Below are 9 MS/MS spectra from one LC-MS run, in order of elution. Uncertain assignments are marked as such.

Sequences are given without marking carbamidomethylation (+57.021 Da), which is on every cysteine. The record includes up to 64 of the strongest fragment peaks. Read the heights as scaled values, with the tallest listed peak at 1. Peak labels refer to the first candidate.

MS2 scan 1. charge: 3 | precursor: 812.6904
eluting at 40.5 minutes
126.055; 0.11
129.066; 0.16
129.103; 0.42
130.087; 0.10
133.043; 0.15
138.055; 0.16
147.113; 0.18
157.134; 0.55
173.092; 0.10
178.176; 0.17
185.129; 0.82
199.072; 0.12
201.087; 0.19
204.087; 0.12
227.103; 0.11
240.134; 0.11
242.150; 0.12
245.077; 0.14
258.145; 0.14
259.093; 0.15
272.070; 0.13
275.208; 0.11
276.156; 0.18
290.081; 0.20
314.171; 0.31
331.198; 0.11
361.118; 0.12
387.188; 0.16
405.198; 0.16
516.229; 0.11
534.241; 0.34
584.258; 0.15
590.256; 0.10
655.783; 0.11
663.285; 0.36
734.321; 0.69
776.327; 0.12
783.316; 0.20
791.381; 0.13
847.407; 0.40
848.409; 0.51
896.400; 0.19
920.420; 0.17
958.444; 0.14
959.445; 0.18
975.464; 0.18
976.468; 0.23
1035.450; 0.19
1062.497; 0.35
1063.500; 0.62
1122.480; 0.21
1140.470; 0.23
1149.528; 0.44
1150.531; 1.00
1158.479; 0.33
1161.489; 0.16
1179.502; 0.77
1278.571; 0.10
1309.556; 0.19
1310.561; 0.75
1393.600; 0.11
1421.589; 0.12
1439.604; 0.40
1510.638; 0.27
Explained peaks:
y10	1179.502
y1-H2O	129.103
b10	1158.479
b10-H2O	1140.470
y9	1122.480
b7-H2O	783.316
b8-H2O	896.400
y8	1035.450
y1	147.113
y7	920.420
y10-H2O	1161.489
y6-H2O^2	387.188
internal PEIED	584.258
y4-H2O^2	258.145
y6	791.381
b2-H2O	199.072
y12	1393.600
internal EEEK	516.229
y2	275.208
y1-NH3	130.087
y10^2	590.256
y11	1278.571
Shortlist:
* ESDDKPEIEDVGSDEEEEEKK (90%)
Modified residues: none | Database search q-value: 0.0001 | Precursor neutral mass: 2435.049 Da

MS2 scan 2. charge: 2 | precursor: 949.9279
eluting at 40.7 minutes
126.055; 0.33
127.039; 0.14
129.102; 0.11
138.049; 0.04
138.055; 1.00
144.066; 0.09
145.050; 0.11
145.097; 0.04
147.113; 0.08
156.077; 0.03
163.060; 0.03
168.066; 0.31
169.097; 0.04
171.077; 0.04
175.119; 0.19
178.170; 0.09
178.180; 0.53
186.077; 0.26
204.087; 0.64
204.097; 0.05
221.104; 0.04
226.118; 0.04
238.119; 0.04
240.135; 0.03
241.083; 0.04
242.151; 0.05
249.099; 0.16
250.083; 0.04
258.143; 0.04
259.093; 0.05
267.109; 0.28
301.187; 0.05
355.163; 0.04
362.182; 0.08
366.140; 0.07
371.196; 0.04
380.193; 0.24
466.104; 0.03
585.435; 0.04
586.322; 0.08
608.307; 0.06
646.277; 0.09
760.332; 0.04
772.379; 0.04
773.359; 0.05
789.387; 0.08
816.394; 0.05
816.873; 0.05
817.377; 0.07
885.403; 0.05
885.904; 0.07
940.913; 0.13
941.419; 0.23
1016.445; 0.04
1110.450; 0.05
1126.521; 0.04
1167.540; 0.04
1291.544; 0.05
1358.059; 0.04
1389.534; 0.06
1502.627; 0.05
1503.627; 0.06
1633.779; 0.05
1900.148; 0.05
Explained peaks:
b2	267.109
b3	380.193
precursor-NH3^2	941.419
y1	175.119
b2-H2O	249.099
precursor-H2O^2	940.913
y10^2	646.277
b3-H2O	362.182
y6	789.387
y13^2 13C	817.377
y14^2 13C	885.904
y11-NH3	1389.534
b5	608.307
y12-NH3 13C	1503.627
y12-NH3	1502.627
y10	1291.544
y14^2	885.403
y13^2	816.873
y12^2	760.332
Shortlist:
* EHLLDEEEDEEEARR (90%)
Modified residues: none | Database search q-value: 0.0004 | Precursor neutral mass: 1897.841 Da

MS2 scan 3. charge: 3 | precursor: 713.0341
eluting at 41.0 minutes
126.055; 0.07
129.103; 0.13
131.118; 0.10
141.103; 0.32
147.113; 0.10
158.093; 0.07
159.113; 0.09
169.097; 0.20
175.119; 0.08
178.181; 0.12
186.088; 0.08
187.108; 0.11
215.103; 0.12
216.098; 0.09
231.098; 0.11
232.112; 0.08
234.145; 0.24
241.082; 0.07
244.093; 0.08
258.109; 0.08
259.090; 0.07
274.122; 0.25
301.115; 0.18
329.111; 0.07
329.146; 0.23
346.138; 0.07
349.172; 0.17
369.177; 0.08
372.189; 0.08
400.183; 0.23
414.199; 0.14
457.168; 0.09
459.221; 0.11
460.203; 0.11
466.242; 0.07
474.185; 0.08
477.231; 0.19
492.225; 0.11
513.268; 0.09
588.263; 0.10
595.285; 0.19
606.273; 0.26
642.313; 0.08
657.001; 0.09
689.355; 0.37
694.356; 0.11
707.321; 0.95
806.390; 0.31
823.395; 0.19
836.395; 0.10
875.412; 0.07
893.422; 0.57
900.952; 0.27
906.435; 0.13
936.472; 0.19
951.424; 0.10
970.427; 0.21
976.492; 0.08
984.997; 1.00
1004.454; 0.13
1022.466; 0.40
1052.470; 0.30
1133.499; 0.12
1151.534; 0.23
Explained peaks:
y23^2	984.997
y24^3	689.355
a2	141.103
y21^2	900.952
b2	169.097
y22^2	936.472
b8	595.285
internal GGT	216.098
y23^3	657.001
y23-NH3^2	976.492
y1	175.119
internal AGG	186.088
y1-NH3	158.093
Shortlist:
* APPAGGSGSSAAAAAAAGGTEVRPR (60%)
* another sequence or form (40%)
Precursor neutral mass: 2136.080 Da

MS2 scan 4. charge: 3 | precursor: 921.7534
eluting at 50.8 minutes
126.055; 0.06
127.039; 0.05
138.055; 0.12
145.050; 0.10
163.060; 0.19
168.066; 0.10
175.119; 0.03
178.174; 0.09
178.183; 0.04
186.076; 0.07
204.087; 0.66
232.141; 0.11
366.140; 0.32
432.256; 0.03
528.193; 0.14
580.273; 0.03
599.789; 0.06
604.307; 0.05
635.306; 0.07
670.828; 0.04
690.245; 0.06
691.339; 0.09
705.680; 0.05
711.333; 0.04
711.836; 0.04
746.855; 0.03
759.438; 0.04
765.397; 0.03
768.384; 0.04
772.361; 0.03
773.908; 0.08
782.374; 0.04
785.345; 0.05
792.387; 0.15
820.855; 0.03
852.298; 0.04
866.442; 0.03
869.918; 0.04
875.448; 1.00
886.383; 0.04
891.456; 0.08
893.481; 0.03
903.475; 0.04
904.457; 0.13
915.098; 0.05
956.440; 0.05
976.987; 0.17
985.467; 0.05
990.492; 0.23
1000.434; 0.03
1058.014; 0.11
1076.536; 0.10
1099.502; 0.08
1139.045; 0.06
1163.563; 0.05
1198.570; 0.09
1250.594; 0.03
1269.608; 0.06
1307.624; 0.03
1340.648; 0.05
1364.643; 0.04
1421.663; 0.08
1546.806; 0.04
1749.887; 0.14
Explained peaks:
y11	1198.570
y12^2	635.306
y11^2	599.789
y12	1269.608
y13	1340.648
y13^2	670.828
y1	175.119
Shortlist:
* TEGSRFQDCVNEAASQEGDKPQGPR (60%)
* another sequence or form (40%)
Precursor neutral mass: 2762.238 Da

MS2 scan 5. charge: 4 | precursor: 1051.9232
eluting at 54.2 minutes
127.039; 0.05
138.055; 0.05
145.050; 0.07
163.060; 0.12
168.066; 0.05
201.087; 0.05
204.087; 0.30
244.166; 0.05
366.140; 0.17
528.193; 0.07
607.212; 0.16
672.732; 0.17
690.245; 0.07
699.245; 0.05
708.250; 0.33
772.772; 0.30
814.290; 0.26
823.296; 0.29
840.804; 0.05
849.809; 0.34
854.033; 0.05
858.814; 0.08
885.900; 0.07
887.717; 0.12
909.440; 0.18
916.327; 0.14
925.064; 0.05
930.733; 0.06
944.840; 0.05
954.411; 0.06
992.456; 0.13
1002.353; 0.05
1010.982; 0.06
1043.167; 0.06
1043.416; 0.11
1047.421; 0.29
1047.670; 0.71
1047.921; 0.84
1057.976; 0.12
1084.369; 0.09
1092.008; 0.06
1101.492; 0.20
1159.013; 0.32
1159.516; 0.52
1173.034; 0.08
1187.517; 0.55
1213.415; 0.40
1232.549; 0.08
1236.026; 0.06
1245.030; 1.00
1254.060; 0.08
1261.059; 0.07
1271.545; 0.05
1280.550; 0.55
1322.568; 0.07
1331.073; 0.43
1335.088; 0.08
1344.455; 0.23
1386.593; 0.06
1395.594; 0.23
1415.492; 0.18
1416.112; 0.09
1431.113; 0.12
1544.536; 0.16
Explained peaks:
y23^2	1245.030
precursor-NH3^4 13C	1047.921
precursor-NH3^4	1047.670
y24^2	1280.550
y22^2	1187.517
y21^2 13C	1159.516
y25^2	1331.073
b10	1213.415
b15-H2O^2	849.809
b12^2	708.250
y21^2	1159.013
b13^2	772.772
b14^2	823.296
precursor-H2O^4	1047.421
b14-H2O^2	814.290
y26^2	1395.594
b11	1344.455
y20^2	1101.492
b12	1415.492
b11^2	672.732
b13	1544.536
b10^2	607.212
b16^2	916.327
y18^2	992.456
y19^2	1057.976
y25^3	887.717
y27^2	1431.113
b9	1084.369
b15^2	858.814
y25-NH3^2	1322.568
y16^2	885.900
y27^3	954.411
y23-H2O^2	1236.026
y26^3	930.733
y26-H2O^2	1386.593
internal AE	201.087
b12-H2O^2	699.245
b18^2	1002.353
b17^2	944.840
y24^3	854.033
y24-H2O^2	1271.545
Shortlist:
* DLHDDDEDEEMAETADGDSMNVEESSQGSTTSDHLQHK (90%)
Modified residues: none | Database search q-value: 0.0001 | Precursor neutral mass: 4203.664 Da

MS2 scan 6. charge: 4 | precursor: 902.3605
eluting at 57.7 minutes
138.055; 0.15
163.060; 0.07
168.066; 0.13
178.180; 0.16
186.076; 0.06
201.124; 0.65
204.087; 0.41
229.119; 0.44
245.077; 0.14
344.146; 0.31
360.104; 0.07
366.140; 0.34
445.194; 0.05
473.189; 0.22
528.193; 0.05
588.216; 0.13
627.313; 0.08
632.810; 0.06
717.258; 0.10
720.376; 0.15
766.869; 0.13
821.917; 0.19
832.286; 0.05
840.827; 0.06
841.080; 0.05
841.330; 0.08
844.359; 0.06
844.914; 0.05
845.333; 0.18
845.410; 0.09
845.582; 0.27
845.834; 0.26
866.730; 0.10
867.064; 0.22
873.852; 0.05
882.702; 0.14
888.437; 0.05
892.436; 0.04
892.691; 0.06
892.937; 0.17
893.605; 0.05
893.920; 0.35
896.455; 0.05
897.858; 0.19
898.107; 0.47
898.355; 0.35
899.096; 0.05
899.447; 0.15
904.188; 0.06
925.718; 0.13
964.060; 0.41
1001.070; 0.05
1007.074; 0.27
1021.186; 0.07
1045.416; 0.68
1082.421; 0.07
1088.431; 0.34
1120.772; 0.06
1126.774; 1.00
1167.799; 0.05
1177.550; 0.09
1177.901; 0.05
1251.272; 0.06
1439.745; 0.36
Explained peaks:
y29^3	1126.774
y27^3	1045.416
a2	201.124
precursor-NH3^4	898.107
b2	229.119
y25^3	964.060
precursor-NH3^4 13C	898.355
y28^3	1088.431
b3	344.146
y29^4 13C	845.582
y26^3	1007.074
y29^4 13C2	845.834
b4	473.189
precursor-H2O^4	897.858
y29^4	845.333
y23^3	882.702
internal DE	245.077
b5	588.216
y24^3	925.718
b6	717.258
y11^2	627.313
internal DED	360.104
y22^3	844.359
a4	445.194
b7	832.286
Shortlist:
* DLDEDEDEDEDDVGEHEDDHPGMEVVLHEDK (90%)
Modified residues: none | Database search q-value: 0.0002 | Precursor neutral mass: 3605.413 Da

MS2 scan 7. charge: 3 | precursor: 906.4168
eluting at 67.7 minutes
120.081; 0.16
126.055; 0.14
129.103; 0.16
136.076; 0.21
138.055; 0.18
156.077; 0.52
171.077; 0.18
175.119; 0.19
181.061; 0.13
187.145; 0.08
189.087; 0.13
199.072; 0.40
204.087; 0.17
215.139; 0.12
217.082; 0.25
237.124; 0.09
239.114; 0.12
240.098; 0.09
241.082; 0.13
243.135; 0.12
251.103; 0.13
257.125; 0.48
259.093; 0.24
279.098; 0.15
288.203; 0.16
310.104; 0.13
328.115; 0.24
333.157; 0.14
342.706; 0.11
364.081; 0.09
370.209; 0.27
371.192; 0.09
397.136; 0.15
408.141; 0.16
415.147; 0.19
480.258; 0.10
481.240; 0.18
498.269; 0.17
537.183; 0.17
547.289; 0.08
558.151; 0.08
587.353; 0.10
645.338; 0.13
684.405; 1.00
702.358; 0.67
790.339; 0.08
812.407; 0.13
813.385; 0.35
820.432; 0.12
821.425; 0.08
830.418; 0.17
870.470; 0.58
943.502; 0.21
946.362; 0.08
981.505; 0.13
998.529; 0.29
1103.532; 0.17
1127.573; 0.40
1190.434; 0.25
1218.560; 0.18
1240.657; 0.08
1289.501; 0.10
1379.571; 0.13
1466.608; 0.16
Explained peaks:
y6	684.405
y8	870.470
y10	1127.573
y9	998.529
b10	1190.434
y1	175.119
y2	288.203
y9-NH3	981.505
y6^2	342.706
y5	587.353
b11	1289.501
internal LEQ	371.192
b8	946.362
y11	1240.657
Shortlist:
* GKDEEEEEEDVSTLEQGEPGLELR (90%)
Modified residues: none | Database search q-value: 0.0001 | Precursor neutral mass: 2716.229 Da

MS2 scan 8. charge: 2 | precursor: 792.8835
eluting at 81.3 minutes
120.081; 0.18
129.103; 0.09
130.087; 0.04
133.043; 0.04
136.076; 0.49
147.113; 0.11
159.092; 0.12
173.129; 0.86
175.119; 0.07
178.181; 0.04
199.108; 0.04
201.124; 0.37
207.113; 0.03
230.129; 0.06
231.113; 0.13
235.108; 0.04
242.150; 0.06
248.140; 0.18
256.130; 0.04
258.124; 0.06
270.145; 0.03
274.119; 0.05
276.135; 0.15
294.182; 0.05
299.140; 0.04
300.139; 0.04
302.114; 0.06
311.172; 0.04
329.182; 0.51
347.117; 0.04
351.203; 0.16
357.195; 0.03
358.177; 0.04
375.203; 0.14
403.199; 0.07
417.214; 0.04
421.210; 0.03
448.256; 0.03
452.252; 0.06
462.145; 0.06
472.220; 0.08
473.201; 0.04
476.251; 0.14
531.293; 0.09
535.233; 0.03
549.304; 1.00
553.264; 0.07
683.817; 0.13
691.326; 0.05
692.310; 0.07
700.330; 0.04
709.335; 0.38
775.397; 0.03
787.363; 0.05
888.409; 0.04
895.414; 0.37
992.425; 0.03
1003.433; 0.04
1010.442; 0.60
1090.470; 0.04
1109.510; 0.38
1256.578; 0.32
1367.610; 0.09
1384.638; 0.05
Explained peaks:
y5	549.304
a2	173.129
y8	1010.442
b3	329.182
y9	1109.510
y6	709.335
y7	895.414
b2	201.124
y10	1256.578
F immonium	120.081
internal QF-CO	248.140
y3	351.203
internal QF	276.135
b4	476.251
internal QFV	375.203
y11-H2O^2	683.817
W immonium	159.092
y1	147.113
y1-H2O	129.103
y11-NH3	1367.610
y5-H2O	531.293
internal PTGF	403.199
y6-NH3	692.310
internal DWC	462.145
internal IQ	242.150
y4	452.252
internal DW	302.114
y2	294.182
y6-H2O	691.326
y11	1384.638
internal DW-CO	274.119
y1-NH3	130.087
C(cam) immonium	133.043
internal WC	347.117
internal PT	199.108
internal PTG	256.130
b3-H2O	311.172
a4	448.256
y8-H2O	992.425
Shortlist:
* SIQFVDWCPTGFK (75%)
* SLQFVDWCPTGFK (20%)
Precursor neutral mass: 1583.752 Da

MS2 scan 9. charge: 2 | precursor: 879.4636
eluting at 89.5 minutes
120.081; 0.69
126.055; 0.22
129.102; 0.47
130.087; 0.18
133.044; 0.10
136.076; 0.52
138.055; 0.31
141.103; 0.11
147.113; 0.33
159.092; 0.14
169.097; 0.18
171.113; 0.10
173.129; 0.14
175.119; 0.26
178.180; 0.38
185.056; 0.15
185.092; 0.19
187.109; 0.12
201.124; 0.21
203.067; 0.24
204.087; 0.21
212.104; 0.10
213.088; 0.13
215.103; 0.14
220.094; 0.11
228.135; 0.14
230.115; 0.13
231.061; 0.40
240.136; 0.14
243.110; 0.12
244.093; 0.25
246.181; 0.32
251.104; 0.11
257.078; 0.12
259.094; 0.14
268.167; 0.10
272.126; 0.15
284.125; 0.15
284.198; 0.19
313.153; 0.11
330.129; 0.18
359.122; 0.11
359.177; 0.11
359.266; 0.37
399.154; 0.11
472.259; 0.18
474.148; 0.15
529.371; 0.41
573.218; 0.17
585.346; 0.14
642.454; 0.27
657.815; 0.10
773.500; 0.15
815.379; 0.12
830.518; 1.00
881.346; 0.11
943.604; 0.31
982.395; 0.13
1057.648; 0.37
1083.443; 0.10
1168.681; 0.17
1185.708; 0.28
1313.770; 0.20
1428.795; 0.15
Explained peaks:
y8	830.518
y1-H2O	129.102
y5	529.371
b2	231.061
y3	359.266
y10	1057.648
y1	147.113
y2	246.181
y9	943.604
y11	1185.708
y6	642.454
internal DGA	244.093
a2	203.067
y13	1313.770
internal LGI	284.198
y1-NH3	130.087
b3	330.129
b6	573.218
y11-NH3	1168.681
internal VDG	272.126
y14	1428.795
y7	773.500
internal DV	215.103
internal NI	228.135
internal QN	243.110
internal DV-CO	187.109
internal GMLG	359.177
internal IG	171.113
Shortlist:
* DDVDGAQNIGMLGILVK (99%)
Modified residues: none | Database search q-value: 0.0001 | Precursor neutral mass: 1756.913 Da

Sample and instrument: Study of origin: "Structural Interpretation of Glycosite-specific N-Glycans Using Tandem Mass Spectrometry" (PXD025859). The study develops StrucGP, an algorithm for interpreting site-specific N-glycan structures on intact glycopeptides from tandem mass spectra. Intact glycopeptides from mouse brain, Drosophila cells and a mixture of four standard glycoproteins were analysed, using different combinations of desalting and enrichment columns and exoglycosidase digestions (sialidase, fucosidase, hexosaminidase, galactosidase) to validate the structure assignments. Experimental condition: organism: Mus musculus; material: brain; treatment: hexosaminidase. Cleaved with trypsin. How were the spectra acquired? On Orbitrap Fusion Lumos, using HCD.